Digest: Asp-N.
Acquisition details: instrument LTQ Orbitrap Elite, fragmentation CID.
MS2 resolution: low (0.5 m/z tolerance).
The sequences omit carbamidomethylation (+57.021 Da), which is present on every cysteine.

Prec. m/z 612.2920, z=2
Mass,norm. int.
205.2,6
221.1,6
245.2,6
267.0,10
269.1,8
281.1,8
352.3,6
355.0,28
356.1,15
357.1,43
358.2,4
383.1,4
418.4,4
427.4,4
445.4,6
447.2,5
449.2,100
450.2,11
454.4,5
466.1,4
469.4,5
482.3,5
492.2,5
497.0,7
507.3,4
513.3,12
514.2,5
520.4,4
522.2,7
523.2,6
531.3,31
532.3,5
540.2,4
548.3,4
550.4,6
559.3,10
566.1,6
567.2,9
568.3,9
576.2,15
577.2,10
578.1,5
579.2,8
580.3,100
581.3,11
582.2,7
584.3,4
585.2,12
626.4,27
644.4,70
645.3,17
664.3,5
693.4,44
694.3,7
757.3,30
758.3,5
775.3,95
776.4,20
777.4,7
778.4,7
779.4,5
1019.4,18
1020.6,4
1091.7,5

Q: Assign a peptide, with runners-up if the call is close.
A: DTGSGILMPFW [confident]

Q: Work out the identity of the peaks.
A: 205.2 y1, 352.3 y2, 449.2 y3, 450.2 y3 isotope, 513.3 b6-H2O, 514.2 b6-H2O isotope, 531.3 b6, 532.3 b6 isotope, 580.3 y4, 581.3 y4 isotope, 626.4 b7-H2O, 644.4 b7, 645.3 b7 isotope, 693.4 y5, 694.3 y5 isotope, 775.3 b8, 776.4 b8 isotope, 1019.4 b10